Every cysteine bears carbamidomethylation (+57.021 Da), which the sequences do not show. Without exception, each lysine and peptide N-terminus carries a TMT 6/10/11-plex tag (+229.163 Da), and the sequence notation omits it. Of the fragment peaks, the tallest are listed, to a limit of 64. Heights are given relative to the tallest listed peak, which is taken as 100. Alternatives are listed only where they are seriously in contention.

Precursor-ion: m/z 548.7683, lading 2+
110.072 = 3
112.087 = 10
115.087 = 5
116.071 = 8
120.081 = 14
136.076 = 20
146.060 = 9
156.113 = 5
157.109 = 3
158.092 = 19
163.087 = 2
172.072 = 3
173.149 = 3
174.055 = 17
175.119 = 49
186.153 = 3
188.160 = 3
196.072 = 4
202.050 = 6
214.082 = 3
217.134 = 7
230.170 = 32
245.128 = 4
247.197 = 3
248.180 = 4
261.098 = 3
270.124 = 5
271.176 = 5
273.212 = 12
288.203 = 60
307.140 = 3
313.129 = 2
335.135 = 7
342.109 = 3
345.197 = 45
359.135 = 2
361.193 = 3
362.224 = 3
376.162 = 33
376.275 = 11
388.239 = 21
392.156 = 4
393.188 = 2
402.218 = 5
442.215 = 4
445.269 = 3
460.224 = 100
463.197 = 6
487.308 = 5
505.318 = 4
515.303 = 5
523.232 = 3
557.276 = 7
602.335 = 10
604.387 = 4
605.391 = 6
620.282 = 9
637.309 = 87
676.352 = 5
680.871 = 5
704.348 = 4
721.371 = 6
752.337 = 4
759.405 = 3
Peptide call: DDPVDLR, carrying a potassium ion in place of a proton (+37.956 Da) at an undetermined site
How sure: 0.90
Protein: Thyroid hormone receptor-associated protein 3 (Thrap3, Q569Z6)
Organism: Mus musculus
Labelled peaks:
112.087	Imm-R-NH3
157.109	y1-H2O
158.092	y1-NH3
175.119	y1
230.170	tag ion
271.176	y2-NH3
288.203	y2
345.197	b1
442.215	b2-H2O
460.224	b2
463.197	internal PVD[Cation:K]L
523.232	y4-NH3
557.276	b3
620.282	y5-NH3
637.309	y5
752.337	y6

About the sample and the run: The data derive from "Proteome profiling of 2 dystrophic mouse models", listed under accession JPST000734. The sample was sourced from Mus musculus. Sample details: strain: C57BL/6 background; material: tibialis anterior muscle; health: mixed: healthy and Duchenne muscular dystrophy models; time: 80 weeks of age; multiplexed genotypes: wild type, mdx, mdx52 (3 mice each); fraction: IEF fraction 20. Proteins were proteolysed with trypsin. The spectra come from Q Exactive, and fragmentation was by HCD.